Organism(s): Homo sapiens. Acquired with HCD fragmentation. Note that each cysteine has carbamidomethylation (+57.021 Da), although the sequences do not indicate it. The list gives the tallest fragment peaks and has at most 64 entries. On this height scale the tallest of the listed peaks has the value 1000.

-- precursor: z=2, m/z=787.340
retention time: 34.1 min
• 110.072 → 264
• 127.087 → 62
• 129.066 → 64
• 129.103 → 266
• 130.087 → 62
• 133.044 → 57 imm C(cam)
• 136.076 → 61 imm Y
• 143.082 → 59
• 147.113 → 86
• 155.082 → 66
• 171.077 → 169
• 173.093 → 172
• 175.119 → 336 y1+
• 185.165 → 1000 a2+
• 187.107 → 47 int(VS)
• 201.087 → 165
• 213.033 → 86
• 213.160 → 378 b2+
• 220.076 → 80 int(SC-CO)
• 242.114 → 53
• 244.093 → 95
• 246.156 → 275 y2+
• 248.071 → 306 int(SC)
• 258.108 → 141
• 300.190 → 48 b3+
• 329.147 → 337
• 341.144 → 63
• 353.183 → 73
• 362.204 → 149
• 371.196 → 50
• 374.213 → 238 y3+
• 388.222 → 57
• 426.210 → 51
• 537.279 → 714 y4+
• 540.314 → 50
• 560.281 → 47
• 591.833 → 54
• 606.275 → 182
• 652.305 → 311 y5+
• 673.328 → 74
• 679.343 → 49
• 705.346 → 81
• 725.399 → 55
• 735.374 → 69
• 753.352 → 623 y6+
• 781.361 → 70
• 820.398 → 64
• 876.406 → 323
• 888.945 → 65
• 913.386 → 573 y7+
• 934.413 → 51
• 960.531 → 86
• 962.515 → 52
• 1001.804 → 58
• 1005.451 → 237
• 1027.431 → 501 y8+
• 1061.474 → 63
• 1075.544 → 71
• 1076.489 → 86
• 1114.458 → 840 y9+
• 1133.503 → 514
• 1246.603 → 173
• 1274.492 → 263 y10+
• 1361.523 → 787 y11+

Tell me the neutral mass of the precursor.
Take the m/z, subtract 1.00728, multiply what remains by 2, and you get 1572.665 Da.

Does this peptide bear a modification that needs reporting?
No, none to report.

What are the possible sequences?
- LVSCSNCTDYQAR (confidence 99%)

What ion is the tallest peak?
m/z 185.165 is due to a2+, that is, the first 2 residues (LV), charge 1+, minus CO.